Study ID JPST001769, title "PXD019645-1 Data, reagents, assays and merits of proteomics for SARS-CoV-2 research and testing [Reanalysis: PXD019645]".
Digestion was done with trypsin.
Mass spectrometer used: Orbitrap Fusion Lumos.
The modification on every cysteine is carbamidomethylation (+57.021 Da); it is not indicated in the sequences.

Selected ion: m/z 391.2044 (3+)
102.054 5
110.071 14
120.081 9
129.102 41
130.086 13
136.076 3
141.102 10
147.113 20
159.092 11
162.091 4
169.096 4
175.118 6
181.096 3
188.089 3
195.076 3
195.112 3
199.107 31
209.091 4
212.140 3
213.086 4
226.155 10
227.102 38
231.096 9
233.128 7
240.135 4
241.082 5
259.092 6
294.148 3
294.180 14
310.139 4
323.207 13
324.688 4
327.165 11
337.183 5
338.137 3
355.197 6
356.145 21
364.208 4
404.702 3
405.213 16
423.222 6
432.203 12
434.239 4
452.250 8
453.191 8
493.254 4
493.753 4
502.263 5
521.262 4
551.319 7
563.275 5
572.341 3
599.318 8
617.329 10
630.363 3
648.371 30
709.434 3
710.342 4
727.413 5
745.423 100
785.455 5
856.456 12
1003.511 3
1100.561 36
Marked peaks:
147.113: y1
294.180: y2
423.222: y3
551.319: y4
648.371: y5
324.688: y5++
745.423: y6
1003.511: y8
502.263: y8++
1100.561: y9
169.096: b2
129.102: y1-H2O
130.086: y1-NH3
405.213: y3-H2O
630.363: y5-H2O
727.413: y6-H2O
364.208: y6-H2O++
856.456: y7-H2O
493.254: y8-H2O++
141.102: a2
195.112: internal-PP
199.107: internal-PE-CO
209.091: internal-PE-H2O
226.155: internal-PK
227.102: internal-PE
231.096: internal-EE-CO
241.082: internal-EE-H2O
259.092: internal-EE
323.207: internal-PPK
338.137: internal-PEE-H2O
355.197: internal-PKE
356.145: internal-PEE
452.250: internal-EPPK
599.318: internal-PPKEF
102.054: immonium E
120.081: immonium F
493.753: y8-H2O++ M+1
Top candidate: APEEPPKEFK
Confidence: 99%
Runners-up: none found
Modifications: none; Error: -0.6 ppm; Intensity explained: 78%; Bonds covered: 8 of 9